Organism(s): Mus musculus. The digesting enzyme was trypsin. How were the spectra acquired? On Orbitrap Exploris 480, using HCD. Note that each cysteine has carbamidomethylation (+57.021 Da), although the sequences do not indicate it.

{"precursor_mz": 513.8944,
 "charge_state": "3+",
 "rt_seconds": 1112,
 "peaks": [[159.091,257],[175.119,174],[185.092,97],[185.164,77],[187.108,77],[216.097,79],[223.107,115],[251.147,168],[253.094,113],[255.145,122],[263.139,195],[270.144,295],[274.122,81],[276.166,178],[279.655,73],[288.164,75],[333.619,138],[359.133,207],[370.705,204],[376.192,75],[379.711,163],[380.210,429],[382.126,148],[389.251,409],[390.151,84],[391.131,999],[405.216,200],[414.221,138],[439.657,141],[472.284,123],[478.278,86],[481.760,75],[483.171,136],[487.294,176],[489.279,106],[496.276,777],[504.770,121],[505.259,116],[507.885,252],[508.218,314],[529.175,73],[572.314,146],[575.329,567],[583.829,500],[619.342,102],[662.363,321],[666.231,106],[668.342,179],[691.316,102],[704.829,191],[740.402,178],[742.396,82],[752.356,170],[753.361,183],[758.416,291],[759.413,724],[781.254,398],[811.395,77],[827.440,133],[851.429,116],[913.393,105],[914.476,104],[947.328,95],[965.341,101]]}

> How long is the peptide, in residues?
It contains 12 residues.

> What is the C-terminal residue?
Arginine [R].

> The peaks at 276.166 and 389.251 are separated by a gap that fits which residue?
The spacing comes out at 113.085. That corresponds to leucine or isoleucine (L/I), residue mass 113.084.

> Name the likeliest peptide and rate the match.
DHHM[Oxidation]EDPSWITR (confidence 99%)

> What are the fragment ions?
391.131  b6++
759.413  y6
575.329  y4
380.210  y6++
389.251  y3
781.254  b6
662.363  y5
508.218  precursor-NH3+++
159.091  W immonium
507.885  precursor-H2O+++
276.166  y2
175.119  y1
382.126  b6-H2O++
439.657  b7++
333.619  b5++
483.171  b8++
253.094  b2
666.231  b5
965.341  b8
185.092  int PS
947.328  b8-H2O
390.151  b3
279.655  y4-NH3++

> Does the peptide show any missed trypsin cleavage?
No.

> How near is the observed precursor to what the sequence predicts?
The theoretical m/z is 513.8930, which gives an error of +2.7 ppm.

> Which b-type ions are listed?
b2, b3, b5, b6, b7 and b8.